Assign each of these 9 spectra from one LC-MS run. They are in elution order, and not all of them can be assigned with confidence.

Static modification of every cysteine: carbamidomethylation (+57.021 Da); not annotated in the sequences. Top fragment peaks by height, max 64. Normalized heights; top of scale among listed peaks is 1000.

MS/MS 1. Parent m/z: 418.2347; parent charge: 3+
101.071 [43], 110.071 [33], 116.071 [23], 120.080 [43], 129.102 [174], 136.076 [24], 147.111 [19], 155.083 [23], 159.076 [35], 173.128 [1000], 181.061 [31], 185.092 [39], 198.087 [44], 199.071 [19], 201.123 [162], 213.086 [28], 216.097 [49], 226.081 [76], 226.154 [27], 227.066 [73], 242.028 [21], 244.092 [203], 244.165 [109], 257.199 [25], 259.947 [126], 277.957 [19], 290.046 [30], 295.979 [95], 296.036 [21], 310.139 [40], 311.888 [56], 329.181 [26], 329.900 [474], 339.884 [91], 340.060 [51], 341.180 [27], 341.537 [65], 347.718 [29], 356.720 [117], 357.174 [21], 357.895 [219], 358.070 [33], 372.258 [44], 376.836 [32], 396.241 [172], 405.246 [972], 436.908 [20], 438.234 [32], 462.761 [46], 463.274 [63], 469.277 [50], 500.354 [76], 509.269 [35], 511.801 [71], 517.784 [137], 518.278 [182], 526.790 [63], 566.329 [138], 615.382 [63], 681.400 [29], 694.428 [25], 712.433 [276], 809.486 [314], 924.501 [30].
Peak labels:
imm Q	101.07
y(1)-H2O	129.10
y(1)	147.11
a(2)	173.13
int(DP-CO)	185.09
b(2)	201.12
int(DP)	213.09
int(QD-CO)	216.10
y(2)-H2O	226.15
int(QD)	244.09
y(2)	244.17
int(KK)	257.20
int(DPP)	310.14
b(3)	329.18
int(PN[Deamidated]K)	341.18
y(6)^2	356.72
int(LQD)	357.17
y(3)	372.26
y(7)^2	405.25
int(PPN[Deamidated]K)	438.23
y(8)^2	462.76
int(PN[Deamidated]KK)	469.28
y(4)	500.35
y(9)-H2O^2	517.78
y(9)-NH3^2	518.28
y(9)^2	526.79
int(PPN[Deamidated]KK)	566.33
y(5)	615.38
y(6)	712.43
y(7)	809.49
Proposed peptide: SLQDPPN[Deamidated]KKPK
Confidence in the match: confident
From protein: UDP-glucose 6-dehydrogenase (UGDH, O60701)
Measured neutral mass: 1251.682 Da
Order not fixed by the main ion series: S1-L2

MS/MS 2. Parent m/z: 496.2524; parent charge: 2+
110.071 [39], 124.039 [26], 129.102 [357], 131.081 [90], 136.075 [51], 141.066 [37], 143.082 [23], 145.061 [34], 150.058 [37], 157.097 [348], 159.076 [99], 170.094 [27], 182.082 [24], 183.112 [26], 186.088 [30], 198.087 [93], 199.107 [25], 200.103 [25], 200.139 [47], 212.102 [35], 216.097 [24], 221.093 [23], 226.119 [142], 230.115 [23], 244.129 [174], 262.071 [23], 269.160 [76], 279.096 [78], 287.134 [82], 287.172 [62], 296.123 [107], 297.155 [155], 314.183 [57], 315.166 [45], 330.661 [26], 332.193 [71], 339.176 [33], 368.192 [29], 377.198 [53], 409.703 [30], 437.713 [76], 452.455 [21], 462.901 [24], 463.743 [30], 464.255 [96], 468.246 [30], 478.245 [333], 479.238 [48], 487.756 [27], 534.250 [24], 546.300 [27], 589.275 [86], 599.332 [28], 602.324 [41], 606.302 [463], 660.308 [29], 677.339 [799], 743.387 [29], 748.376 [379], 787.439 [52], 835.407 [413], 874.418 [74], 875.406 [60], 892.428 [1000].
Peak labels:
a(2)	129.10
int(SA-CO)	131.08
int(SA-H2O)	141.07
int(AA)	143.08
int(GS)	145.06
y(1)	150.06
b(2)	157.10
int(SA)	159.08
int(GSA-H2O)	198.09
int(AQ)	200.10
int(QT-H2O)	212.10
int(GSA)	216.10
y(2)	221.09
b(3)-H2O	226.12
int(QT)	230.12
b(3)	244.13
int(GSAA)	287.13
a(4)	287.17
b(4)-H2O	297.16
b(4)	315.17
y(6)-NH3^2	330.66
y(6)^2	339.18
b(5)-H2O	368.19
y(3)	377.20
y(9)-H2O^2	437.71
y(4)	478.25
y(5)-NH3	589.28
y(5)	606.30
y(6)-NH3	660.31
y(6)	677.34
y(7)	748.38
y(8)	835.41
y(9)-H2O	874.42
y(9)-NH3	875.41
y(9)	892.43
Proposed peptide: VGSAAQTRAM
Confidence in the match: confident
From protein: ATP synthase F(1) complex subunit alpha, mitochondrial (ATP5F1A, P25705)
Measured neutral mass: 990.490 Da
Order not fixed by the main ion series: none

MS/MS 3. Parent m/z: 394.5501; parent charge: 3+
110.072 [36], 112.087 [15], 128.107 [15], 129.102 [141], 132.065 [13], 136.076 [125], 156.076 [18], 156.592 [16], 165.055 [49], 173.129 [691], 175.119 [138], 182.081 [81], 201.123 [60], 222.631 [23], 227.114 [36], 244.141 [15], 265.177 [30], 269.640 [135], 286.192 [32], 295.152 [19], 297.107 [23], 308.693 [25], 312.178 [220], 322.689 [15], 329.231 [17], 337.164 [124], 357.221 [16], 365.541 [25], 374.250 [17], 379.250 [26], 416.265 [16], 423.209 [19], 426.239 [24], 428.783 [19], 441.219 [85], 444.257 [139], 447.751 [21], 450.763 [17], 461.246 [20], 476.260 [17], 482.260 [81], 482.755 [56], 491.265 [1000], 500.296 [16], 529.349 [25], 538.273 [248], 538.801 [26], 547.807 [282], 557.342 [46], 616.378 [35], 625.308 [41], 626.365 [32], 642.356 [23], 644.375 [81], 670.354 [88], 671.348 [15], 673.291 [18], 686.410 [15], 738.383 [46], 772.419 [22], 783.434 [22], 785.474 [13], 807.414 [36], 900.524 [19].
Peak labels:
imm H	110.07
imm R-NH3	112.09
y(2)^2	156.59
a(2)	173.13
y(1)	175.12
b(2)	201.12
b(4)^2	222.63
int(SR)	244.14
y(4)^2	269.64
y(2)-NH3	295.15
y(2)	312.18
b(6)^2	322.69
y(9)^3	365.54
a(4)	416.27
y(3)-H2O	423.21
b(4)-H2O	426.24
y(3)	441.22
b(4)	444.26
y(7)^2	447.75
y(8)-H2O^2	482.26
y(8)-NH3^2	482.76
y(8)^2	491.27
a(5)	529.35
y(4)	538.27
y(9)-H2O^2	538.80
y(9)^2	547.81
b(5)	557.34
a(6)	616.38
y(5)	625.31
b(6)-H2O	626.37
b(6)	644.38
y(6)	738.38
Proposed peptide: SLSRLSPEHR
Confidence in the match: confident
From protein: Nicotinate phosphoribosyltransferase (NAPRT, Q6XQN6)
Measured neutral mass: 1180.628 Da
Order not fixed by the main ion series: none

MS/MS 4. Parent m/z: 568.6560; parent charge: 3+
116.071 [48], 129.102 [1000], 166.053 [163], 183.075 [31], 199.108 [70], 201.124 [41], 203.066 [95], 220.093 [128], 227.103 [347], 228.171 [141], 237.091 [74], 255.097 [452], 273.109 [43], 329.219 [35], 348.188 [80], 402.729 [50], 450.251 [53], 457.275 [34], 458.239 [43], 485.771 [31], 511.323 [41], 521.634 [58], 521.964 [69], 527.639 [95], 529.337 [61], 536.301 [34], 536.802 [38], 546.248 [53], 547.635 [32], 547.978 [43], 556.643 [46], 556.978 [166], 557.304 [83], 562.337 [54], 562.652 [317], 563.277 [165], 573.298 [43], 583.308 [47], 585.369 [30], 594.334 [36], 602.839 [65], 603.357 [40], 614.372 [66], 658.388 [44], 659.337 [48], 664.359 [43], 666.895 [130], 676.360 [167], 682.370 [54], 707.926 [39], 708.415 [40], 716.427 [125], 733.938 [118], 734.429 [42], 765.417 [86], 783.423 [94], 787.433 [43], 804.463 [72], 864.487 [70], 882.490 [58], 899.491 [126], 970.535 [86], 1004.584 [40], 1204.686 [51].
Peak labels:
a(1)	116.07
int(TV)	201.12
y(2)-NH3	203.07
y(2)	220.09
int(VK)	228.17
b(2)-H2O	255.10
b(2)	273.11
int(VKT)	329.22
y(3)	348.19
y(7)^2	402.73
int(KISQ)	457.28
y(4)-H2O	458.24
y(5)-NH3	546.25
b(10)-H2O^2	562.34
precursor-H2O^3	562.65
y(5)	563.28
b(5)-H2O	583.31
y(11)-NH3^2	594.33
y(11)^2	602.84
y(12)-NH3^2	658.39
y(6)-NH3	659.34
y(12)^2	666.90
y(6)	676.36
b(6)-H2O	682.37
y(13)-NH3^2	707.93
y(13)^2	716.43
b(13)-H2O^2	733.94
b(13)-NH3^2	734.43
b(7)-H2O	783.42
y(7)-NH3	787.43
y(7)	804.46
b(8)-H2O	882.49
y(9)	1004.58
y(11)	1204.69
Proposed peptide: [Acetyl]-TEVKTVTVKISQKNS
Confidence in the match: confident
From protein: Aldehyde dehydrogenase 1A1 (ALDH1A1, P00352)
Measured neutral mass: 1702.946 Da
Order not fixed by the main ion series: T1-E2, T5-V6, T7-V8, S11-Q12, N14-S15

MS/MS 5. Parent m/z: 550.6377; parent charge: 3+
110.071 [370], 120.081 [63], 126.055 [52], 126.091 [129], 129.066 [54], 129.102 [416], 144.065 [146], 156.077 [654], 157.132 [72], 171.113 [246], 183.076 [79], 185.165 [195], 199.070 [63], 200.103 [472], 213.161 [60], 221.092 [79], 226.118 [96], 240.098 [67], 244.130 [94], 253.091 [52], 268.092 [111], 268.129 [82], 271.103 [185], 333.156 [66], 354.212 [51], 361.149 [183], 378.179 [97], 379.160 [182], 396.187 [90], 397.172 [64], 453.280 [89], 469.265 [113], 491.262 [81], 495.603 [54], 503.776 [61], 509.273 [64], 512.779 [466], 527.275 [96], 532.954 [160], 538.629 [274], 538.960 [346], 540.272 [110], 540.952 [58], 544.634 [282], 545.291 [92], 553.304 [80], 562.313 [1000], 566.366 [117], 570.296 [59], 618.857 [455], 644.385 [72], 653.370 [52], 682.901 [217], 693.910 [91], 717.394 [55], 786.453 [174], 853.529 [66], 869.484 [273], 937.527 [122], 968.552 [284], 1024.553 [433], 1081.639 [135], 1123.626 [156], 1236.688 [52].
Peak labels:
imm H	110.07
a(1)	144.07
y(1)	156.08
int(IV-CO)	185.17
int(IV)	213.16
int(VSG-H2O)	226.12
int(VSG)	244.13
y(2)-H2O	253.09
b(2)-H2O	268.09
y(2)	271.10
b(3)-H2O	396.19
b(3)-NH3	397.17
y(8)^2	469.27
y(9)-H2O^2	503.78
b(4)-H2O	509.27
y(9)^2	512.78
precursor-H2O^3	544.63
y(10)-H2O^2	553.30
y(10)^2	562.31
y(11)^2	618.86
y(5)	653.37
y(12)^2	682.90
y(8)	937.53
y(9)	1024.55
y(10)	1123.63
Proposed peptide: [Acetyl]-ENKIVSGNLRILDH
Confidence in the match: confident
From protein: UTP--glucose-1-phosphate uridylyltransferase (UGP2, Q16851)
Measured neutral mass: 1648.891 Da
Order not fixed by the main ion series: E1-N2, G7-L9, R10-L12

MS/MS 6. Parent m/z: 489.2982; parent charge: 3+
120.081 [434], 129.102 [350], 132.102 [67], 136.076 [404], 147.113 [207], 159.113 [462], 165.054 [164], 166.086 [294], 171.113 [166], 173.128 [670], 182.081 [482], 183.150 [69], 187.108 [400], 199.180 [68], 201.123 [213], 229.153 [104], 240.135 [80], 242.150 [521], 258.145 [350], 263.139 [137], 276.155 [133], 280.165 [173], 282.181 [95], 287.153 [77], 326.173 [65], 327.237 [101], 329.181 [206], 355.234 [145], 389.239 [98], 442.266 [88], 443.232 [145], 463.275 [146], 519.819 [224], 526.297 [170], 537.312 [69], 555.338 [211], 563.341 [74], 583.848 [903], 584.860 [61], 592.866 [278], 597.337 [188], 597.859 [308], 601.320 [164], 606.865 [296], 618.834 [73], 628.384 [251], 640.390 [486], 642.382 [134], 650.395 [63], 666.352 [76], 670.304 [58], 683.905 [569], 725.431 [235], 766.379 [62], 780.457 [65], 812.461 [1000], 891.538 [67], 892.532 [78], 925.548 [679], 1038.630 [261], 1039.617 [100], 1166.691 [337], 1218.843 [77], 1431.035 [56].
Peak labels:
y(1)-H2O	129.10
y(1)	147.11
a(2)	159.11
int(IG)	171.11
int(SI-CO)	173.13
b(2)	187.11
int(SI)	201.12
int(IGA)	242.15
y(2)-H2O	258.15
y(2)	276.16
b(3)-H2O	282.18
int(SIGA)	329.18
int(IGAL)	355.23
y(3)	389.24
y(8)^2	463.28
y(9)^2	519.82
y(4)	526.30
y(10)^2	555.34
y(11)^2	583.85
y(5)	597.34
y(12)^2	640.39
y(13)^2	683.91
y(6)	725.43
y(7)	812.46
y(8)	925.55
y(9)	1038.63
y(11)	1166.69
Proposed peptide: VSIGALISKAHLEK
Confidence in the match: confident
From protein: 2-aminomuconic semialdehyde dehydrogenase (ALDH8A1, Q9H2A2)
Measured neutral mass: 1464.873 Da
Order not fixed by the main ion series: none

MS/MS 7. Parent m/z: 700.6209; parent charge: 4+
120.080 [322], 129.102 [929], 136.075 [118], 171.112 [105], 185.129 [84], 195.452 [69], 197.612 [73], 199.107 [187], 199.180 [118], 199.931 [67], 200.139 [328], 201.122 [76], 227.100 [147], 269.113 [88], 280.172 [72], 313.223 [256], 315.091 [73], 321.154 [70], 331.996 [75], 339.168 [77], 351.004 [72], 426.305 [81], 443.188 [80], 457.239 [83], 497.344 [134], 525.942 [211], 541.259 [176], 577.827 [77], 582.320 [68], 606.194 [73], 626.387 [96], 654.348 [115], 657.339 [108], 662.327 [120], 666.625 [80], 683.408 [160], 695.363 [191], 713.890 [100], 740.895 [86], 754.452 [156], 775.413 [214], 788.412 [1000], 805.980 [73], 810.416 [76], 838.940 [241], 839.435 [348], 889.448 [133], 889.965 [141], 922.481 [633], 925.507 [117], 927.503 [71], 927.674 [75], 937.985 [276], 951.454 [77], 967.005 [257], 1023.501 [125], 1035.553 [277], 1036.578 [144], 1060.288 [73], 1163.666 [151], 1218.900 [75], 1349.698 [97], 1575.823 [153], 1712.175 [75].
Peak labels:
imm F	120.08
int(PT-CO)	171.11
int(IA)	185.13
int(PT)	199.11
b(2)	200.14
int(PE)	227.10
b(3)	313.22
b(4)	426.31
b(5)	497.34
y(13)^3	525.94
int(PEADK)	541.26
b(6)	626.39
int(PEADKI)	654.35
y(5)	662.33
b(7)	683.41
b(8)	754.45
y(6)	775.41
y(13)^2	788.41
y(14)^2	838.94
y(14)^2+i	839.44
y(15)^2	889.45
y(7)	922.48
b(10)	925.51
y(16)^2	937.99
y(8)	1035.55
y(9)	1163.67
y(13)	1575.82
Proposed peptide: AKIIAEGANGPTTPEADKIFLERNIM
Confidence in the match: confident
From protein: Glutamate dehydrogenase 1, mitochondrial (GLUD1, P00367)
Measured neutral mass: 2798.454 Da
Order not fixed by the main ion series: A1-K2, N9-G10, P14-D17, E22-M26

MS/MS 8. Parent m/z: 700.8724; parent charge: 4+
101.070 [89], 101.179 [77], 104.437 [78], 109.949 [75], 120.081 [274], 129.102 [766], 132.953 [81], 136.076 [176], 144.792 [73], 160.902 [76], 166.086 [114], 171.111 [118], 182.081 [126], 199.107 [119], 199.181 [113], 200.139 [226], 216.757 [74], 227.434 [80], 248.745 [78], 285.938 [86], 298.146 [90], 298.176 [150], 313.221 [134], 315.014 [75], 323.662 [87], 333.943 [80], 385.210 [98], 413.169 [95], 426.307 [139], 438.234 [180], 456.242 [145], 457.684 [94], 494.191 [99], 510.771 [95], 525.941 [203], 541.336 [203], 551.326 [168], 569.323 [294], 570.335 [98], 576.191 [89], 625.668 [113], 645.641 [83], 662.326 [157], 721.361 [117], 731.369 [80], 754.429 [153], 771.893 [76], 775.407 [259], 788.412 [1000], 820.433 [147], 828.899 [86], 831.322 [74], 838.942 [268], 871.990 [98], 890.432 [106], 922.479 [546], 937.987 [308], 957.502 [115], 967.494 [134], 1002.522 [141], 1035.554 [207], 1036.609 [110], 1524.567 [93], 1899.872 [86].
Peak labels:
imm F	120.08
int(PT-CO)	171.11
int(PT)	199.11
b(2)	200.14
b(3)	313.22
b(4)	426.31
y(13)^3	525.94
y(16)^3	625.67
y(5)	662.33
y(12)-NH3^2	731.37
y(6)	775.41
y(13)^2	788.41
y(14)^2	838.94
y(7)	922.48
y(16)^2	937.99
y(17)-H2O^2	957.50
y(8)	1035.55
Proposed peptide: AKIIAEGANGPTTPEADKIFLERNIM at M+1
Confidence in the match: likely
Lower-ranked matches: AKIIAEGAN[Deamidated]GPTTPEADKIFLERNIM - unlikely
A deamidated peptide is hard to tell from a heavier isotope of the unmodified one.
From protein: Glutamate dehydrogenase 1, mitochondrial (GLUD1, P00367)
Measured neutral mass: 2799.460 Da (M+1 peak)

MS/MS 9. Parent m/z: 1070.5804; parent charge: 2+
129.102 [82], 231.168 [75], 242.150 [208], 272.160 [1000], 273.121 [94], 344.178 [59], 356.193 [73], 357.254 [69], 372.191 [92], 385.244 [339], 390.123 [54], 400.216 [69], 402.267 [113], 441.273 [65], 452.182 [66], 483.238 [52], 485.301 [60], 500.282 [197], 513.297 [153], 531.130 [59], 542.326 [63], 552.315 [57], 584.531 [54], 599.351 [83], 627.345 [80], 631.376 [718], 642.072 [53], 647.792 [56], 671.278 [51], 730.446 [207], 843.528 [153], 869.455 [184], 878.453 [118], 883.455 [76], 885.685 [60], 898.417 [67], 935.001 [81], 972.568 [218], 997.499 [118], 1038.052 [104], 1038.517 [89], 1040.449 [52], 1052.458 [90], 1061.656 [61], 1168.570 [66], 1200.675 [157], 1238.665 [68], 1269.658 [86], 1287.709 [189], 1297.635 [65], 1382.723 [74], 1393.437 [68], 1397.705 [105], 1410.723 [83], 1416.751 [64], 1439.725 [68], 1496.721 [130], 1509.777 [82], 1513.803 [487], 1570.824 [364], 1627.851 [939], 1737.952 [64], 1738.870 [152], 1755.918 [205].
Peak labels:
y(2)	231.17
int(LQ)	242.15
b(3)	272.16
int(GSQ)	273.12
int(LQGG)	356.19
b(4)	385.24
int(VELV)	441.27
b(5)	513.30
b(6)-H2O	552.32
a(7)	599.35
b(7)	627.35
y(6)	631.38
y(7)	730.45
y(8)	843.53
y(17)-H2O^2	869.46
y(17)^2	878.45
y(18)^2	935.00
y(9)	972.57
b(12)	1168.57
y(11)	1200.68
y(12)	1287.71
b(13)	1297.64
b(14)	1410.72
y(13)	1416.75
b(15)	1509.78
y(14)	1513.80
y(15)	1570.82
y(16)	1627.85
y(17)-NH3	1738.87
y(17)	1755.92
Proposed peptide: TGILQGGPESEVELVKGSQVL
Confidence in the match: confident
From protein: Pyruvate kinase PKLR (PKLR, P30613)
Measured neutral mass: 2139.146 Da
Order not fixed by the main ion series: T1-I3, E11-V12, K16-Q19, V20-L21

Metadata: The sample under study is from Homo sapiens. Tandem mass spectra were obtained by HCD.